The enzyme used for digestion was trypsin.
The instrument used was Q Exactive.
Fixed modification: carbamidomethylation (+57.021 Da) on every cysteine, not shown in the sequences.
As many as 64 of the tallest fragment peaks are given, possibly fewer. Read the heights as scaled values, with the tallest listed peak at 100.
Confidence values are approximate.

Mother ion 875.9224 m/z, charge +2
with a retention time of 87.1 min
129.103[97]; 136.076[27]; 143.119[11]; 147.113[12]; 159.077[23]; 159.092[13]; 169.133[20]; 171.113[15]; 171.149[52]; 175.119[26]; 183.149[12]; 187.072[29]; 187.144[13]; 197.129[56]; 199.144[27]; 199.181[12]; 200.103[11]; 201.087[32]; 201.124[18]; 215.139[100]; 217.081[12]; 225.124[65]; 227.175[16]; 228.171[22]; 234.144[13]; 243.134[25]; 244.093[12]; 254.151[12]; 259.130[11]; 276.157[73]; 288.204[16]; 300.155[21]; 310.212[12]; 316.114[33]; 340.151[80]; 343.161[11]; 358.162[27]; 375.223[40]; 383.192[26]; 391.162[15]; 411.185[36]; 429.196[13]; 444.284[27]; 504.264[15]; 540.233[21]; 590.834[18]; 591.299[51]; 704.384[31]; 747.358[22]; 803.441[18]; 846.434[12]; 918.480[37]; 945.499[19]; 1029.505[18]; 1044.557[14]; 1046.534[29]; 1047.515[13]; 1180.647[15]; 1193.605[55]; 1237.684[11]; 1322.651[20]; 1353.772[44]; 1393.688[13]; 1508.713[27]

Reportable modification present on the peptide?
No, none.

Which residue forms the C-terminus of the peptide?
Glutamate, E.

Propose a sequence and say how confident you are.
ELDAEFQDVLSEVKE, 99%

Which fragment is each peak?
  159.077 int DA-CO
  187.072 int DA
  201.087 int AE
  201.124 int LS
  215.139 a2
  217.081 int SE
  225.124 b2-H2O
  228.171 int VK
  243.134 b2
  244.093 int QD
  259.130 y2-NH3
  276.157 y2
  300.155 int LDA
  316.114 int DAE
  340.151 b3-H2O
  343.161 int QDV
  358.162 b3
  375.223 y3
  391.162 int FQD
  411.185 b4-H2O
  429.196 b4
  504.264 y4
  540.233 b5-H2O
  591.299 y5
  704.384 y6
  803.441 y7
  918.480 y8
  1029.505 y9-NH3
  1046.534 y9
  1193.605 y10
  1322.651 y11
  1393.688 y12
  1508.713 y13

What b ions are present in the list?
b2, b3 and b4.

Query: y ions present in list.
y2, y3, y4, y5, y6, y7, y8, y9, y10, y11, y12 and y13.

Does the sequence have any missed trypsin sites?
1: after K14.